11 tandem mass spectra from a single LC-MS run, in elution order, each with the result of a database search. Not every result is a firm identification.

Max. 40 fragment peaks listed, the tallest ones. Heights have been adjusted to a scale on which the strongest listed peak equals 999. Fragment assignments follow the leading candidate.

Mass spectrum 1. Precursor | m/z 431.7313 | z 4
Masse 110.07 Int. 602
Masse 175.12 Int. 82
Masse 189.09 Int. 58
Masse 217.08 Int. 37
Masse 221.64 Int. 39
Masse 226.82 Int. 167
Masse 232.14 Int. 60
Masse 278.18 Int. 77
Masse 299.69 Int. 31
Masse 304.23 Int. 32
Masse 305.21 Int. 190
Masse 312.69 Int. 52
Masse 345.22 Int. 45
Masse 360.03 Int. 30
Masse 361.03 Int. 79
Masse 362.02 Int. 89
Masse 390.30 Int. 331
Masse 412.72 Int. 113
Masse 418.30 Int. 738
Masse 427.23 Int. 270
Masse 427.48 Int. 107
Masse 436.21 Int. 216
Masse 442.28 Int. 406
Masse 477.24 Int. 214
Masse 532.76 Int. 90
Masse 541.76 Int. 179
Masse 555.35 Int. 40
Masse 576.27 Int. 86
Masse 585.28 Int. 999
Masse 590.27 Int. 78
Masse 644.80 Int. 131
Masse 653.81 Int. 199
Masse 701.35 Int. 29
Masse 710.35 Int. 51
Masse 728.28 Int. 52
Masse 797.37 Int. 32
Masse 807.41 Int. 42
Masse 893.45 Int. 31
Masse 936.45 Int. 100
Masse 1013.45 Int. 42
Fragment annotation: 110.07 [H immonium], 175.12 [y1], 189.09 [internal-SE-CO], 217.08 [internal-SE], 221.64 [y4²⁺], 232.14 [y2], 278.18 [b2²⁺], 299.69 [y5²⁺], 305.21 [whole tag], 312.69 [b3-H2O²⁺], 345.22 [y3], 390.30 [a1], 412.72 [y7²⁺], 418.30 [b1], 427.23 [precursor-H2O⁴⁺], 427.48 [precursor-NH3⁴⁺], 436.21 [y11³⁺], 442.28 [y4], 477.24 [y8²⁺], 532.76 [y9-H2O²⁺], 541.76 [y9²⁺], 555.35 [b2], 576.27 [y10-H2O²⁺], 585.28 [y10²⁺], 644.80 [y11-H2O²⁺], 653.81 [y11²⁺], 807.41 [y7-NH3], 936.45 [y8-NH3]
Peptide candidates:
- [TMTpro]-IHSEED[Dehydrated]ERPIGR 0.65
- [TMTpro]-IHSEEDE[Dehydrated]RPIGR 0.25
Observed mass: 1722.896 Da

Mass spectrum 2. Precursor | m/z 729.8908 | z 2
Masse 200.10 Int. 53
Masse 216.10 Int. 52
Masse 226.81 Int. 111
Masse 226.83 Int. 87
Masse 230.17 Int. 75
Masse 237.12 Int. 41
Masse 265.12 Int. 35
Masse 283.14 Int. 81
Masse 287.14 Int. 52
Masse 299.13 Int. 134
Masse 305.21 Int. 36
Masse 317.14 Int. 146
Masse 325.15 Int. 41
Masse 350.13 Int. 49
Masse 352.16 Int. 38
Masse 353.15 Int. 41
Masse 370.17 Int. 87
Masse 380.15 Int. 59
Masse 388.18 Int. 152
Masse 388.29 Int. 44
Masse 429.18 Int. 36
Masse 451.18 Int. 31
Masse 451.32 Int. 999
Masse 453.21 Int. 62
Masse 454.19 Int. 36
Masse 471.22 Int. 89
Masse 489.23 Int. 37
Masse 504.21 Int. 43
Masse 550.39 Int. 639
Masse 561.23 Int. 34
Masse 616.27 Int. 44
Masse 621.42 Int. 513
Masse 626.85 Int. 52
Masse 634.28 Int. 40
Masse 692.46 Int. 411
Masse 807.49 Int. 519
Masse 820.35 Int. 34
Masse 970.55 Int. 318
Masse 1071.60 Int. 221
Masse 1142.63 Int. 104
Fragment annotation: 200.10 [internal-QA], 216.10 [internal-SQ], 237.12 [internal-TY-CO], 265.12 [internal-TY], 287.14 [internal-SQA], 299.13 [b3-H2O], 305.21 [whole tag], 317.14 [b3], 350.13 [internal-YDA], 370.17 [b4-H2O], 380.15 [internal-TYD], 388.18 [b4], 451.18 [internal-ATYD], 451.32 [y1], 471.22 [b5-H2O], 489.23 [b5], 550.39 [y2], 621.42 [y3], 626.85 [y9-H2O²⁺], 634.28 [b6-H2O], 692.46 [y4], 807.49 [y5], 820.35 [b8-H2O], 970.55 [y6], 1071.60 [y7], 1142.63 [y8]
Peptide candidates:
- TSQATYDAAVK[TMTpro] 0.99
Bonds covered: 8 of 10
Observed mass: 1457.767 Da

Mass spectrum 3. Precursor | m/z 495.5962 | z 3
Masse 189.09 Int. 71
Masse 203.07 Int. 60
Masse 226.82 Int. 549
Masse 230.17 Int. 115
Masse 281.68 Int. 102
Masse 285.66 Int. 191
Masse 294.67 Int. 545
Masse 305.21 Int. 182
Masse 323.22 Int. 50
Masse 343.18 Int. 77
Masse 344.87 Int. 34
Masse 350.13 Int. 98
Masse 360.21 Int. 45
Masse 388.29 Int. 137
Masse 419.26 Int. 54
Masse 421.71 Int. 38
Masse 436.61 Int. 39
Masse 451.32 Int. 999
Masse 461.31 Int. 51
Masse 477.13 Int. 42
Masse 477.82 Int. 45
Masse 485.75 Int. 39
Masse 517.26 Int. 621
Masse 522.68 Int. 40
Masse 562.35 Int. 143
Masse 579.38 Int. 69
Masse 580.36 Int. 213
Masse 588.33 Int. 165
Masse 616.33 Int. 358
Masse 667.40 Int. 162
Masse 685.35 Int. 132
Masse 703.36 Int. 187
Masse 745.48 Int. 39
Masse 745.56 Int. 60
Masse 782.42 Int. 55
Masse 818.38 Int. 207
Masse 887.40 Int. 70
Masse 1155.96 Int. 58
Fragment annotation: 203.07 [internal-SD], 281.68 [y2-H2O²⁺], 305.21 [whole tag], 451.32 [y1], 517.26 [b2], 562.35 [y2-H2O], 580.36 [y2], 588.33 [a3], 616.33 [b3], 667.40 [y3], 685.35 [b4-H2O], 703.36 [b4], 782.42 [y4], 818.38 [b5], 887.40 [b6-H2O]
Peptide candidates:
- [TMTpro]-N[Ammonia-loss]DVSDSEK[TMTpro] 0.45
Observed mass: 1483.767 Da

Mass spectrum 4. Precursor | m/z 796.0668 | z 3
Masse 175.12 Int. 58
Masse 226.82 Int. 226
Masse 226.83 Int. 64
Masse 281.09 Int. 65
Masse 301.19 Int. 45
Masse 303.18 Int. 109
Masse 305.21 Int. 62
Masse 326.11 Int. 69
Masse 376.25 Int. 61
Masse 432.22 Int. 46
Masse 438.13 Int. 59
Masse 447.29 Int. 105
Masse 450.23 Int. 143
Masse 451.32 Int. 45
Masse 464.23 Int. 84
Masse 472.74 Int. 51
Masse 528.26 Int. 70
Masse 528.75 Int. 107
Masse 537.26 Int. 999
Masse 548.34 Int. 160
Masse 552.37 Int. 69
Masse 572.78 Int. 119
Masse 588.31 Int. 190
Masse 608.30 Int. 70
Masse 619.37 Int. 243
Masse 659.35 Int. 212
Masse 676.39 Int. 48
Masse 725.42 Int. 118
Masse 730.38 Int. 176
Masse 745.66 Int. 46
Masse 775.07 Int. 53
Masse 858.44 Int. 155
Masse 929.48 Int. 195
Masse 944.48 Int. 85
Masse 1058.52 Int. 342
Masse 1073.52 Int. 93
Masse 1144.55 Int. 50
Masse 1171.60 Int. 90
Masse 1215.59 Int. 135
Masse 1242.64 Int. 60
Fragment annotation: 175.12 [y1], 303.18 [y2], 305.21 [whole tag], 326.11 [internal-GN[Ammonia-loss]GN], 376.25 [b1], 432.22 [y3], 447.29 [b2], 548.34 [b3], 588.31 [y5], 619.37 [b4], 659.35 [y6], 676.39 [b5], 730.38 [y7], 858.44 [y8], 929.48 [y9], 944.48 [b8], 1058.52 [y10], 1073.52 [b9], 1144.55 [b10], 1171.60 [y11], 1215.59 [b11], 1242.64 [y12]
Peptide candidates:
- [TMTpro]-AATAGN[Ammonia-loss]GNEAAIEAQAAGVEQR 0.35
- [TMTpro]-AATAGNGN[Ammonia-loss]EAAIEAQAAGVEQR 0.35
Observed mass: 2385.179 Da

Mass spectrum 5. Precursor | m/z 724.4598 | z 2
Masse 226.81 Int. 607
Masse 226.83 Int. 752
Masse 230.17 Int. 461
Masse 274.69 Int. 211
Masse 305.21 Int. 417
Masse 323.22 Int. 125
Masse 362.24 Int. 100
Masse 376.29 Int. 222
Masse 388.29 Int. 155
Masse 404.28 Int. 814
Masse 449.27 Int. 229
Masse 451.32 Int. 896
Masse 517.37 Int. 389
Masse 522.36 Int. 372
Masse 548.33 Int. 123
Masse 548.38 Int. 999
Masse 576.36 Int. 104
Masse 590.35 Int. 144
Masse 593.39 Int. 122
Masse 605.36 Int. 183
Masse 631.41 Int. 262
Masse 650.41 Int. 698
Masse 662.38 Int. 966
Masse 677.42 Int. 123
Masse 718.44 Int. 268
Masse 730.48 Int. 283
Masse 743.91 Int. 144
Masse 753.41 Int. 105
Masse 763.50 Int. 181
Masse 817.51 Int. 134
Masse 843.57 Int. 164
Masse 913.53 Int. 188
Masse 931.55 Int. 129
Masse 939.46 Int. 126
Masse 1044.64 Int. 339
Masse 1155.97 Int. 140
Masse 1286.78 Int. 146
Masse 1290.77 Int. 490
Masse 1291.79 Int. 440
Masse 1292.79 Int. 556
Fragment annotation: 305.21 [whole tag], 376.29 [a1], 404.28 [b1], 451.32 [y1], 517.37 [b2], 605.36 [y3], 631.41 [b3], 718.44 [y4], 730.48 [b4], 817.51 [y5], 843.57 [b5], 931.55 [y6], 1044.64 [y7]
Peptide candidates:
- [TMTpro]-VINVIN[Ammonia-loss]GK[TMTpro] 0.75
Observed mass: 1446.905 Da

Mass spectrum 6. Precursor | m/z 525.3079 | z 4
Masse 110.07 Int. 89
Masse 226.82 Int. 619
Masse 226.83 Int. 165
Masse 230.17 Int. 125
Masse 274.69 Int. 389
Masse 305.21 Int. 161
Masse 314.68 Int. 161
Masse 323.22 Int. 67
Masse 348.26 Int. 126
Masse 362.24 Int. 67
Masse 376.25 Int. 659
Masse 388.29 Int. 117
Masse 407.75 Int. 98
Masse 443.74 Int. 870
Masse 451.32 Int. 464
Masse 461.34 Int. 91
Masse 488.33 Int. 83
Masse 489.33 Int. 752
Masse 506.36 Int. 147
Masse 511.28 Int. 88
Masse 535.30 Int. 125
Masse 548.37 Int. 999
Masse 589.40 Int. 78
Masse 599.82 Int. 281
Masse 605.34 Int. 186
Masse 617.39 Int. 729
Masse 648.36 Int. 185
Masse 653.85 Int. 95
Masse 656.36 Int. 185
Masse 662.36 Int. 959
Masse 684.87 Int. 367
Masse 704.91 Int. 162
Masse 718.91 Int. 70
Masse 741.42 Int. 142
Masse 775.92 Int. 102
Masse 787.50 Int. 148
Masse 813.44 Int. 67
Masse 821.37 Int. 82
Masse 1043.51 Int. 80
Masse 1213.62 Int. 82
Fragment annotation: 274.69 [y2²⁺], 305.21 [whole tag], 348.26 [a1], 376.25 [b1], 451.32 [y1], 461.34 [a2], 489.33 [b2], 548.37 [y2], 589.40 [a3], 599.82 [y8²⁺], 617.39 [b3], 656.36 [y9²⁺], 684.87 [y10²⁺], 741.42 [y11²⁺], 787.50 [b5]
Peptide candidates:
- [TMTpro]-ALQLGIEASNINPK[TMTpro] + a sodium ion in place of a proton (+21.982 Da) (site open) 0.90
Observed mass: 2097.202 Da

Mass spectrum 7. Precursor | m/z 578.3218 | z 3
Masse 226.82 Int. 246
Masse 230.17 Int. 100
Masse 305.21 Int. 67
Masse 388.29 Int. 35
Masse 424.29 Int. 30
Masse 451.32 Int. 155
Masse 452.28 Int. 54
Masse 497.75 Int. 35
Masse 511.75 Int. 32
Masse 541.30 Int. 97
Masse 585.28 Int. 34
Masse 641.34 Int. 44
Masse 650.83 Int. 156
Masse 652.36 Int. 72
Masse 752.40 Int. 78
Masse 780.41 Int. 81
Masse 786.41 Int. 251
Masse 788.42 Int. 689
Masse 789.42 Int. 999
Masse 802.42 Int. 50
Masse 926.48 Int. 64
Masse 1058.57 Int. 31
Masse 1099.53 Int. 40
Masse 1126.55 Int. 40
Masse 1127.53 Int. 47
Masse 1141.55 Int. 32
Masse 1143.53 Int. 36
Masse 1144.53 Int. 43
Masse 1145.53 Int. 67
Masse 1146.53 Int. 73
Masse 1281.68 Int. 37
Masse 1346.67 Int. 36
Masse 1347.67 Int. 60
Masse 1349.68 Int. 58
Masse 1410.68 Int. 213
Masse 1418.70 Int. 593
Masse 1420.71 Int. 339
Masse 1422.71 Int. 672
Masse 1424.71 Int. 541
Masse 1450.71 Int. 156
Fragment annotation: none
Peptide candidates: unknown
Observed mass: 1731.944 Da

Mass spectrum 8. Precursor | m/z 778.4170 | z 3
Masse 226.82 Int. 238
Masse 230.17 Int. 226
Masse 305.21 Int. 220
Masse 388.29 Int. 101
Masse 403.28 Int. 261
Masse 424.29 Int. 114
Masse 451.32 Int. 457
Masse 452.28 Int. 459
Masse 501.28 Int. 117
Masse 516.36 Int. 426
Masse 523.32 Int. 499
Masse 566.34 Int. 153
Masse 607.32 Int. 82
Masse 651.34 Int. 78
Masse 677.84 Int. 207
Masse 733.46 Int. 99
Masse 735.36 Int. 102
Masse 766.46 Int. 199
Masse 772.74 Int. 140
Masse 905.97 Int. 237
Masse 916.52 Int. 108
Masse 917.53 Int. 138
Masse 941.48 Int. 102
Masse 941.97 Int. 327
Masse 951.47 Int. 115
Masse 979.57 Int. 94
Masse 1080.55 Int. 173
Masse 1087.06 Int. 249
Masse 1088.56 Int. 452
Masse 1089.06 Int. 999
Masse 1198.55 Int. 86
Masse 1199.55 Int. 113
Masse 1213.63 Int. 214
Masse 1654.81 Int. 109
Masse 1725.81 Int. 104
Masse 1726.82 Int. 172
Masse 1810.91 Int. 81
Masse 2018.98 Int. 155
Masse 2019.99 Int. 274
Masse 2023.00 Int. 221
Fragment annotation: 305.21 [whole tag], 424.29 [a1], 451.32 [y1], 452.28 [b1], 523.32 [b2], 566.34 [y2], 607.32 [y8²⁺], 733.46 [b4], 735.36 [y10-NH3²⁺], 766.46 [y4], 772.74 [precursor-NH3³⁺], 905.97 [y13²⁺], 916.52 [b6-H2O], 941.48 [y14²⁺], 979.57 [y6], 1213.63 [y8], 1654.81 [b12], 1810.91 [y13]
Peptide candidates:
- [TMTpro]-FAPLNSWPDNVSLDK[TMTpro] + a sodium ion in place of a proton (+21.982 Da) (site open) 0.90
Observed mass: 2332.229 Da

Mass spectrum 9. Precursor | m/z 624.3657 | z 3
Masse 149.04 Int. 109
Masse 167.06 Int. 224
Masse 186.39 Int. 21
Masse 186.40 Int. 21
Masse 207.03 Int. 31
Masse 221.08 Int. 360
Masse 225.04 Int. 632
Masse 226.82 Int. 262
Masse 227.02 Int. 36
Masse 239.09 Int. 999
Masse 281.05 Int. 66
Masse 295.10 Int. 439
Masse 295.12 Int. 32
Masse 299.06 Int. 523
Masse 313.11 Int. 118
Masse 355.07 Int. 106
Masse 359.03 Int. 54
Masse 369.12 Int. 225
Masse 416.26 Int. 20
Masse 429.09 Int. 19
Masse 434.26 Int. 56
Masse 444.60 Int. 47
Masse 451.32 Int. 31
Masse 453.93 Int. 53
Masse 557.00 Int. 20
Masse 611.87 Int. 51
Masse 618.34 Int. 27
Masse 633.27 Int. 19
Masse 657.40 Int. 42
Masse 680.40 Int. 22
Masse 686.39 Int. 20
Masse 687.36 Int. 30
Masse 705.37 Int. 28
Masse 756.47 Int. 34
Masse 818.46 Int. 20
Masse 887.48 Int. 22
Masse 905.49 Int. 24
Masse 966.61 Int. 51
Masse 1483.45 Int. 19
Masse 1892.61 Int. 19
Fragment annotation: 416.26 [y4], 434.26 [b1], 618.34 [b3], 657.40 [y6], 687.36 [b4-H2O], 705.37 [b4], 756.47 [y7], 818.46 [b5], 887.48 [b6-H2O], 905.49 [b6], 966.61 [y9]
Peptide candidates:
- [TMTpro]-Q[Deamidated]PSSLSPLVQLAGIR 0.90
Bonds covered: 8 of 14
Observed mass: 1870.075 Da

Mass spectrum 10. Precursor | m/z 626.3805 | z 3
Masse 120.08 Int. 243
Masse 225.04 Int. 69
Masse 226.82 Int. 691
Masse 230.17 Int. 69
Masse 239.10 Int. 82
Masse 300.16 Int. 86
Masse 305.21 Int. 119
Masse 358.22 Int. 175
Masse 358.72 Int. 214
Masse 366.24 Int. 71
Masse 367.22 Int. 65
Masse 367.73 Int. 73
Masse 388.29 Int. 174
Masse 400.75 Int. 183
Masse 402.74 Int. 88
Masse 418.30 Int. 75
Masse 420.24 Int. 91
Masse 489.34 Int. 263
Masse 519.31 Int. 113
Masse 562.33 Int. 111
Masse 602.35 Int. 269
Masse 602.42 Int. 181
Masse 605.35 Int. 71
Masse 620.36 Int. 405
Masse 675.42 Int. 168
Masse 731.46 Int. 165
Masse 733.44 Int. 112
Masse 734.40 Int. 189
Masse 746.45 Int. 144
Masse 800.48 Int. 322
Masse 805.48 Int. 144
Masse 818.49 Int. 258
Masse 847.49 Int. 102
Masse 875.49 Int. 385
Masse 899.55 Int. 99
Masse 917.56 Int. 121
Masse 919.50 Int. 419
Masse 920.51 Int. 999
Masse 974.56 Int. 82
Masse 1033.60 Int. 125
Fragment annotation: 305.21 [whole tag], 418.30 [b1], 489.34 [b2], 602.42 [b3], 731.46 [b4], 734.40 [y4], 800.48 [b5-H2O], 818.49 [b5], 847.49 [y5], 899.55 [b6-H2O], 917.56 [b6]
Peptide candidates:
- [TMTpro]-IALESVLLGD[Dehydrated]K[TMTpro]E 0.65
- [TMTpro]-IALESVLLGDK[TMTpro]E[Dehydrated] 0.25
Observed mass: 1876.120 Da

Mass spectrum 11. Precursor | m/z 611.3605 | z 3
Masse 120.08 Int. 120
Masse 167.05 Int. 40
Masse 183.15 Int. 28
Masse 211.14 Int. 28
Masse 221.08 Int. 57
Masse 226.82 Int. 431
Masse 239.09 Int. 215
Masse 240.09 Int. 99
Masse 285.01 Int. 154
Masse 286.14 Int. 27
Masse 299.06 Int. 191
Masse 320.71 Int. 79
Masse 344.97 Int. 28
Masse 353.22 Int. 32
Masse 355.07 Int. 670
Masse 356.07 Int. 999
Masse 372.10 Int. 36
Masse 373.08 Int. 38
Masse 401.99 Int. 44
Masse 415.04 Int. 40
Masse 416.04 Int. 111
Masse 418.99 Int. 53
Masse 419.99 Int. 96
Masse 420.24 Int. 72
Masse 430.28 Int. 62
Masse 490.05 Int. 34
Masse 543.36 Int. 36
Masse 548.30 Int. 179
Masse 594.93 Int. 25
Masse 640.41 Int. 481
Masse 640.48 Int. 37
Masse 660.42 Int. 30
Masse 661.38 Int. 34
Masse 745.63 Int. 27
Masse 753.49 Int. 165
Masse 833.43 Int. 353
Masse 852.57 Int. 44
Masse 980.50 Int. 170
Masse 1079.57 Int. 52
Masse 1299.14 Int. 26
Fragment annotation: 120.08 [F immonium], 286.14 [internal-LGD], 320.71 [y6²⁺], 353.22 [internal-PIAA], 420.24 [b1], 430.28 [y4], 543.36 [y5], 548.30 [b2], 640.41 [y6], 661.38 [b3], 753.49 [y7], 833.43 [b5], 852.57 [y8], 980.50 [b6], 1079.57 [b7]
Peptide candidates:
- [TMTpro]-N[Deamidated]QLGDFVLPIAAIR 0.98
Bonds covered: 9 of 13
Observed mass: 1831.060 Da

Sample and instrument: The digest was prepared with trypsin. The data come from Orbitrap Fusion Lumos.